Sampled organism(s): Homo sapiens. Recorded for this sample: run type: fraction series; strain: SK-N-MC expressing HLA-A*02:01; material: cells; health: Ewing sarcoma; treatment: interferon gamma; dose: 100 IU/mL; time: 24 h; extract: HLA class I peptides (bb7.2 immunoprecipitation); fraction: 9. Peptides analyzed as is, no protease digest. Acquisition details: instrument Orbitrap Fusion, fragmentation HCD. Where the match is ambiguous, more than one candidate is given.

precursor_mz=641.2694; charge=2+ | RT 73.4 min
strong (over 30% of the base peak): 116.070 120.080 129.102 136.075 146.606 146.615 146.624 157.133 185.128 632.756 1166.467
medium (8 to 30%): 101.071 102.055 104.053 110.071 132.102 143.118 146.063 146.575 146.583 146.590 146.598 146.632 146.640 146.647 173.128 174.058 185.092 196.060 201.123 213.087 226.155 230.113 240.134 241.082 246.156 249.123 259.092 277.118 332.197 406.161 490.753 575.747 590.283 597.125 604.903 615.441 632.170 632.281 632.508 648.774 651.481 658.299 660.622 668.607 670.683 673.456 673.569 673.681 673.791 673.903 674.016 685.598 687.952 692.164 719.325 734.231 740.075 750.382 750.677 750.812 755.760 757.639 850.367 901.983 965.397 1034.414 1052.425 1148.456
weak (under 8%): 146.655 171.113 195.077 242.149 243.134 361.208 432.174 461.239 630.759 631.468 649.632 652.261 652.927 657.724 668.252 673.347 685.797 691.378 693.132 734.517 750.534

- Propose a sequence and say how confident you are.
  ALFEEEMDSNP
Reliability: high
Could also be: -

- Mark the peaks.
  102.055 -> imm. E, 104.053 -> imm. M, 116.070 -> y1, 120.080 -> imm. F, 157.133 -> a2, 185.128 -> b2, 213.087 -> y2-NH3, 230.113 -> y2, 332.197 -> b3, 406.161 -> int(FEE), 432.174 -> y4, 461.239 -> b4, 590.283 -> b5, 632.756 -> precursor-NH3(2+), 719.325 -> b6, 850.367 -> b7, 965.397 -> b8, 1034.414 -> b9-H2O, 1052.425 -> b9, 1148.456 -> b10-H2O, 1166.467 -> b10

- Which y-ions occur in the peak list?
  y1, y2 and y4.

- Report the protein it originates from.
  Solute carrier family 12 member 7 (SLC12A7, Q9Y666), residues 70 to 80.

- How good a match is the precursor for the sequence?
  That is an error of +0.9 ppm, since the calculated m/z is 641.2688.